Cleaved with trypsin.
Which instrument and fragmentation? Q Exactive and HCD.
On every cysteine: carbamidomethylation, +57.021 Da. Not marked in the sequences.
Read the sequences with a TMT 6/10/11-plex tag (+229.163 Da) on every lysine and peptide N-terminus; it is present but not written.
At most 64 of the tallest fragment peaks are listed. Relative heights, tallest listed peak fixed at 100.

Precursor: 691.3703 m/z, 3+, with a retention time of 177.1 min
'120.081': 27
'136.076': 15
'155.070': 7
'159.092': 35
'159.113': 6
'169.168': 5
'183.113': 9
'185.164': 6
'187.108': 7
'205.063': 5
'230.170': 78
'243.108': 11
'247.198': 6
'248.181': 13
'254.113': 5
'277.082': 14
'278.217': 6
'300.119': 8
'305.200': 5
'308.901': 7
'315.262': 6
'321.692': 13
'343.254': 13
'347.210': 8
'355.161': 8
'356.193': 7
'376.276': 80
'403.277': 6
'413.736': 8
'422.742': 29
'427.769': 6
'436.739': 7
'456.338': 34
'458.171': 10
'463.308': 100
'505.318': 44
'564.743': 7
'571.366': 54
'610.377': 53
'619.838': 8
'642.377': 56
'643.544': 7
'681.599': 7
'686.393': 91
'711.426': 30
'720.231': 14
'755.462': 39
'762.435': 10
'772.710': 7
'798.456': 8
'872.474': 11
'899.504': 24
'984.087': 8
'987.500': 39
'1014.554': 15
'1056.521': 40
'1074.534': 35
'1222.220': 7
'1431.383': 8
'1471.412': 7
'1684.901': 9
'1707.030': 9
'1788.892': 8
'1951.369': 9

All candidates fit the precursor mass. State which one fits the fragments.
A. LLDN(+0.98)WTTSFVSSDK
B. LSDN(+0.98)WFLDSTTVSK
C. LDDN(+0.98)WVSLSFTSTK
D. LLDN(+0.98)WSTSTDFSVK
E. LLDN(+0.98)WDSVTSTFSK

Option E. Compare the matched b and y ions: 6 for A, 3 for B, 3 for C, 6 for D and 13 for E.

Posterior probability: 99%
Fragment matches: 463.308 y2+, 686.393 b4+, 376.276 y1+, 230.170 whole tag, 571.366 b3+, 610.377 y3+, 1056.521 b7-H2O+, 987.500 b6+, 1074.534 b7+, 159.092 imm(W), 456.338 b2+, 711.426 y4+, 120.081 imm(F), 899.504 y6+, 343.254 b1+, 872.474 b5+, 798.456 y5+, 347.210 y4-H2O++, 187.108 internal SV, 159.113 internal SV-CO, 315.262 a1+